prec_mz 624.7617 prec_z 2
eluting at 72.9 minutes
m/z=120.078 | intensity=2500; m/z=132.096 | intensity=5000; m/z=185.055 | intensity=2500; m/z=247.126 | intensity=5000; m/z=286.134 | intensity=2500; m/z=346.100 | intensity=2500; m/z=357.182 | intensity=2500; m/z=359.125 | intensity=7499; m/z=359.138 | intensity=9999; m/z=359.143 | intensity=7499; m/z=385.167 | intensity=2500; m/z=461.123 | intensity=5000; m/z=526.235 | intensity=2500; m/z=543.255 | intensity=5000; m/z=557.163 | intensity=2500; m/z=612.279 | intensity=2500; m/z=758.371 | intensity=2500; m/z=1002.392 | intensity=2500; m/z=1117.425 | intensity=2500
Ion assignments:
m/z 359.138: b3
m/z 247.126: y2
m/z 461.123: internal DDDD
m/z 543.255: b5
m/z 357.182: internal GDLA
m/z 1002.392: b9
m/z 1117.425: b10
Call: WGDLANDDDDL 90%
Molecular formula: C52H73N13O23 | Calculated mass: 1247.4942 Da | Matched intensity: 43% | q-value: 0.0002 | From protein: Glucose-6-phosphate 1-dehydrogenase (CHLRE_08g378150v5, A0A2K3DHV5) | Species: Chlamydomonas reinhardtii | Observed mass: 1247.509 Da

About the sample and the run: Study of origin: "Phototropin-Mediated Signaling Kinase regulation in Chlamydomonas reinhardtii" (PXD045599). Sample source (organism): Chlamydomonas reinhardtii. Protein cleavage by trypsin. The instrument used was TripleTOF 5600.